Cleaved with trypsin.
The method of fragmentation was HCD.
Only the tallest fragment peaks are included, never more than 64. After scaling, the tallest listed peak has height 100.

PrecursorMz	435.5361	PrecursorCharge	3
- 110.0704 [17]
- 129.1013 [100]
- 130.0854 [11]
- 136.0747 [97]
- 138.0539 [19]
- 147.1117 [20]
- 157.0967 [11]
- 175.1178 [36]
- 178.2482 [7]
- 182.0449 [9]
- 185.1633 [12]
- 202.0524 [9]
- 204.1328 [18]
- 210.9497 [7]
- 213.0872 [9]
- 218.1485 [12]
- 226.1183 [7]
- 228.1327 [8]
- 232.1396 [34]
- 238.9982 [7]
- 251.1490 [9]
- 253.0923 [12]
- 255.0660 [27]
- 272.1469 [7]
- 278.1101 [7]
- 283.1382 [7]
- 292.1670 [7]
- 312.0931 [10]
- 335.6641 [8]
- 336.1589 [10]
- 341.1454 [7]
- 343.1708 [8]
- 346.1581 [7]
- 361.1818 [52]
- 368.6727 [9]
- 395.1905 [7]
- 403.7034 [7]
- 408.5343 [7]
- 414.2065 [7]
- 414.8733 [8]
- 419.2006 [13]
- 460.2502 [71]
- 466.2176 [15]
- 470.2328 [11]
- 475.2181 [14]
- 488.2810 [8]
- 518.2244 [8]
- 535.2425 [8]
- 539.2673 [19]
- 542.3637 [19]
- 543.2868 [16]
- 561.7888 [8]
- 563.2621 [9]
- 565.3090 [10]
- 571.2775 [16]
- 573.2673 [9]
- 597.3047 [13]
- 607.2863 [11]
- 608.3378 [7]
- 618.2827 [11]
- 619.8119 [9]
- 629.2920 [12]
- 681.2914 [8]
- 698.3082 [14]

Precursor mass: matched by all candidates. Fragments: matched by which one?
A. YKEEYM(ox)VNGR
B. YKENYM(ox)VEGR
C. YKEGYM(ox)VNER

Option: B; peptide: YKENYM(ox)VEGR. Matches (b and y ions) = 4 for A, 9 for B and 3 for C.

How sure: almost certain, 99%
Fragment annotation:
ion	m/z
y(1)	175.1178
y(2)	232.1396
y(3)	361.1818
y(4)	460.2502
y(5)	607.2863
y(9) 2+	571.2775
b(2)	292.1670
b(4)	535.2425
b(5)	698.3082
y(3)-H2O	343.1708
y(5)-CH4SO	543.2868
y(9)-CH4SO 2+	539.2673
b(4)-NH3	518.2244
b(5)-NH3	681.2914
b(5)-NH3 2+	341.1454
imm. Y	136.0747